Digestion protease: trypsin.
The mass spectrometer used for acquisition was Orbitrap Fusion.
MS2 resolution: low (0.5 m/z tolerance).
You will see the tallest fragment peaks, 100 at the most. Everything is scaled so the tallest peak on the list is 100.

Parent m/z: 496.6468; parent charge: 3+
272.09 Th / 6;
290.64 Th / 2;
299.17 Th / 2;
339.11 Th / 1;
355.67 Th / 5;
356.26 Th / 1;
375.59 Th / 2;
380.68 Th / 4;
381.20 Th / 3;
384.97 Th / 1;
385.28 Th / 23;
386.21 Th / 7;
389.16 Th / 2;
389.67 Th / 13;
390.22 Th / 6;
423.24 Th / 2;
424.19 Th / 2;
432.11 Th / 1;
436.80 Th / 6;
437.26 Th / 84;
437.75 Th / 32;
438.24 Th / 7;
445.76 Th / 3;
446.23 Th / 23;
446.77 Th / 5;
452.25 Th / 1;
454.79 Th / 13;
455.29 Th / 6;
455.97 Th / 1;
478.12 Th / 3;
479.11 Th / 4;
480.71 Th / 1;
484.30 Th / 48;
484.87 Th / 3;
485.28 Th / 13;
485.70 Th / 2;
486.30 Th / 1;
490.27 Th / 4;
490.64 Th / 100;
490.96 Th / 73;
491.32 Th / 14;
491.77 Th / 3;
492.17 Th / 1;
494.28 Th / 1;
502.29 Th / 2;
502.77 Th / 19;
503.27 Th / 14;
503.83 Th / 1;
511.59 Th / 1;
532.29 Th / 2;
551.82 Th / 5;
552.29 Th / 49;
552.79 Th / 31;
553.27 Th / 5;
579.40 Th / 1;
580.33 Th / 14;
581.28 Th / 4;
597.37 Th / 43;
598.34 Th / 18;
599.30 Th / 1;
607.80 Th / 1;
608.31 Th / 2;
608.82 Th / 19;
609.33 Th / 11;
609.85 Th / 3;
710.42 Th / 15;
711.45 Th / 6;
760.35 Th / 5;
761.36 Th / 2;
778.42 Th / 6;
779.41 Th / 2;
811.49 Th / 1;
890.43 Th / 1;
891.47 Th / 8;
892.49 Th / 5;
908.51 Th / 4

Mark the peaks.
272.09 y2, 385.28 y3, 484.30 y4, 597.37 y5, 710.42 y6, 355.67 y6 2+, 908.51 y8, 454.79 y8 2+, 580.33 b2, 778.42 b4, 389.67 b4 2+, 891.47 b5, 502.77 b6 2+, 552.79 b7 2+, 608.82 b8 2+, 437.26 b5-H2O 2+, 490.64 precursor-H2O 3+, 386.21 y3 iso1, 581.28 b2 iso1, 598.34 y5 iso1, 711.45 y6 iso1, 779.41 b4 iso1, 892.49 b5 iso1

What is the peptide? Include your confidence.
[TMTpro]-FQPTLLVLPR (prob. 99%)

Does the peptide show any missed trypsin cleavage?
No.

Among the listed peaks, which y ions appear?
y2, y3, y4, y5, y6 and y8.

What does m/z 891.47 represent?
The m/z 891.47 peak is b5, meaning the first 5 residues (FQPTL), charge 1+.